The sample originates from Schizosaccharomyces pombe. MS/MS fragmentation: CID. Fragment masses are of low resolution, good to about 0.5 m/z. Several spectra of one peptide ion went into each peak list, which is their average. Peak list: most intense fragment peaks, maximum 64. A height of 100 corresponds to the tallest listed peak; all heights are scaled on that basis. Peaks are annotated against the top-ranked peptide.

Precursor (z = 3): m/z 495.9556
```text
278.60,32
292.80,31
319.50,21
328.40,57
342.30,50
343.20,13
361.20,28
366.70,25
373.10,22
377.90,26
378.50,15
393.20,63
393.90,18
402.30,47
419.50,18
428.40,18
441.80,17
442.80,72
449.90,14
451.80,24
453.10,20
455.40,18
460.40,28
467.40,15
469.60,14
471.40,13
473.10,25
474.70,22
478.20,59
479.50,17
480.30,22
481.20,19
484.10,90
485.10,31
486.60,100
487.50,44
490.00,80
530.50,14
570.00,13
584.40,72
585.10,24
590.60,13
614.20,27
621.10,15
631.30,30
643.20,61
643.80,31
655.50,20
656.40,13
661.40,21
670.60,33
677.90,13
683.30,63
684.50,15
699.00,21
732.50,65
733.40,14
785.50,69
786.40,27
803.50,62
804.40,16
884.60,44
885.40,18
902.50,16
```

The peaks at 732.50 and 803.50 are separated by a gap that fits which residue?
The two peaks differ by 71.00; this matches alanine (A), residue mass 71.04.

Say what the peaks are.
373.10 y3 | 631.30 y5 | 732.50 y6 | 366.70 y6++ | 803.50 y7 | 402.30 y7++ | 902.50 y8 | 451.80 y8++ | 584.40 b5 | 292.80 b5++ | 683.30 b6 | 342.30 b6++ | 377.90 b7++ | 428.40 b8++ | 670.60 b12++ | 490.00 prec-H2O+++ | 733.40 y6 iso1 | 804.40 y7 iso1

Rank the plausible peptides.
* LKNEVVATEELLK - 0.99

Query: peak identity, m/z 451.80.
Ion y8++ is the peak at m/z 451.80: the last 8 residues (VATEELLK), charge 2+.

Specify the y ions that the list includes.
y3, y5, y6, y7 and y8.

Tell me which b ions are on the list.
b5, b6, b7, b8 and b12.